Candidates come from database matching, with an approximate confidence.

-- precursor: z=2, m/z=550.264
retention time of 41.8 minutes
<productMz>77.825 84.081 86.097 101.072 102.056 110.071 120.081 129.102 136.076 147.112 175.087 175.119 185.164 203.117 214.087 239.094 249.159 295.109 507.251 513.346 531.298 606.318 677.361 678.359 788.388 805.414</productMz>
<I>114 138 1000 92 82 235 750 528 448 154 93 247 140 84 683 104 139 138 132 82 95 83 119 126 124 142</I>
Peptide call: FM(+15.99)QAVTGW(+15.99)K
Chance of being right: 70%
Ion assignments: 147.112 [y1], 507.251 [y4], 606.318 [y5], 677.361 [y6], 805.414 [y7], 295.109 [b2], 129.102 [y1-H2O], 788.388 [y7-NH3], 84.081 [immonium K-NH3], 101.072 [immonium Q], 120.081 [immonium F]

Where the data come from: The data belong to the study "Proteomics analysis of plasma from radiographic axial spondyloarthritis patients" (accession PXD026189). This sample is of Homo sapiens origin. Sample details: material: depleted plasma; treatment: adalimumab; clinical group: axial spondyloarthritis, responder. Digestion of the proteins employed trypsin. The mass spectrometer was Q Exactive HF.